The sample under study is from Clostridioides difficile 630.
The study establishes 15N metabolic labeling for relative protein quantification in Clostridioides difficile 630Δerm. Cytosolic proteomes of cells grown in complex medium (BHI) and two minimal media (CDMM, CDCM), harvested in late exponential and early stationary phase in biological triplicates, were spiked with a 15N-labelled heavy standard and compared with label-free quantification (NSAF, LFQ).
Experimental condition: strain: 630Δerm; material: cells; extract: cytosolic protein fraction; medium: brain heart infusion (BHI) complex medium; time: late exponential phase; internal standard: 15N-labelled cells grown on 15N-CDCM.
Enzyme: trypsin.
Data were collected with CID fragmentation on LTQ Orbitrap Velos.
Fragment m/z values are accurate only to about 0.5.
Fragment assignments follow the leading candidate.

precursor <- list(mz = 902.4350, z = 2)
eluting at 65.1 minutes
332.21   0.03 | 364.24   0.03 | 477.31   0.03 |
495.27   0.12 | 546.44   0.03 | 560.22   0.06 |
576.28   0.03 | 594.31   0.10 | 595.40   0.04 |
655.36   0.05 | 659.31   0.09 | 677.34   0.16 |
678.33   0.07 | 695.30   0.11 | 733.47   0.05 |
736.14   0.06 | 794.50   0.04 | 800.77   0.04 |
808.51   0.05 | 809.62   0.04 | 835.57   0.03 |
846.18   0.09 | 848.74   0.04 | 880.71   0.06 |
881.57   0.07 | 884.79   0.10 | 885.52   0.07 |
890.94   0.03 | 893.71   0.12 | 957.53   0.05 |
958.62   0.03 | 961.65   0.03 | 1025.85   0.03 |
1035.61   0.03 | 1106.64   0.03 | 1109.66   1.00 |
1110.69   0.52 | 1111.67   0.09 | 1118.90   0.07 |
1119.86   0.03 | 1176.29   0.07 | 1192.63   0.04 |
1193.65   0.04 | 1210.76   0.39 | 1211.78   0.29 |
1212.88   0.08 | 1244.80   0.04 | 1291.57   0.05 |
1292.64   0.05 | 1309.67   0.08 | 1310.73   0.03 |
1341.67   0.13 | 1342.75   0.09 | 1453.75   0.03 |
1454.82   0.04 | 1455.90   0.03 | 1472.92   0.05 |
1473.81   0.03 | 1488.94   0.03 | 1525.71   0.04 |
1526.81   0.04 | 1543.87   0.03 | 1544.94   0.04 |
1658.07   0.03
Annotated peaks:
332.21	y3
495.27	y4
794.50	y7
881.57	y8
1109.66	y10
1210.76	y11
1341.67	y12
695.30	b6
1309.67	b12
1543.87	b14
477.31	y4-18
677.34	b6-18
1291.57	b12-18
1454.82	b13-18
1525.71	b14-18
594.31	b5 or y5
893.71	precursor-18^2
1110.69	y10+i
1211.78	y11+i
1310.73	b12+i
1342.75	y12+i
1455.90	b13-18+i
1526.81	b14-18+i
Putative peptide: VSEFMTPMSSIVYANK
Estimated confidence: 0.99
Chemical formula: C80H126N18O25S2; Theoretical neutral mass: 1802.8583 Da; Error: -1.6 ppm; Explained intensity: 64%; Precursor neutral mass: 1802.855 Da